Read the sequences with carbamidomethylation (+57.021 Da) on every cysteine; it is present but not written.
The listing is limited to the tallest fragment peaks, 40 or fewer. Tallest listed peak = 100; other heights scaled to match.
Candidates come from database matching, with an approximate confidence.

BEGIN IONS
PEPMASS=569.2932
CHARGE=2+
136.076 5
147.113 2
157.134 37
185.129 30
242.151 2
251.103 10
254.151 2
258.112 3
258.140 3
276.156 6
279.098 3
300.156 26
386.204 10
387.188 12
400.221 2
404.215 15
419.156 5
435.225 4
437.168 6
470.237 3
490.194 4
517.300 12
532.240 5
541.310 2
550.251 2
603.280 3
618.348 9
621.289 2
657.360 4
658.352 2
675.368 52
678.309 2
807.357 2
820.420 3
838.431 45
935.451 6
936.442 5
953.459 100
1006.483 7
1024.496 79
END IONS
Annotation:
953.459 y8
1024.496 y9
675.368 y6
838.431 y7
157.134 a2
185.129 b2
300.156 b3
404.215 y3
387.188 y3-NH3
517.300 y4
251.103 DY-CO internal
386.204 y3-H2O
618.348 y5
1006.483 y9-H2O
437.168 DYGT internal
935.451 y8-H2O
276.156 y2
136.076 Imm-Y
435.225 YGTI internal
657.360 y6-H2O
603.280 b6-H2O
820.420 y7-H2O
279.098 DY internal
147.113 y1
242.151 IQ internal
400.221 GTIQ internal
621.289 b6
Proposed sequence: IADYGTIQEK, 99%
Modified residues: none; Calculated monoisotopic mass: 1136.5714 Da; Precursor error: +0.4 ppm; Matched intensity: 93%; Bonds covered: 9 of 9; Protein: Very long-chain specific acyl-CoA dehydrogenase, mitochondrial (LOC113500974, A0A7E5WBC8)

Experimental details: The study's record names Spodoptera frugiperda and Trichoplusia ni. The sample: strain: High Five; material: cells; extract: tryptic peptides, high pH reversed-phase prefractionated; method: MaxQuant Andromeda peak list, HCD FTMS. Digestion was done with trypsin. Where isotope peaks gave a fragment's charge, it was converted to its singly charged m/z.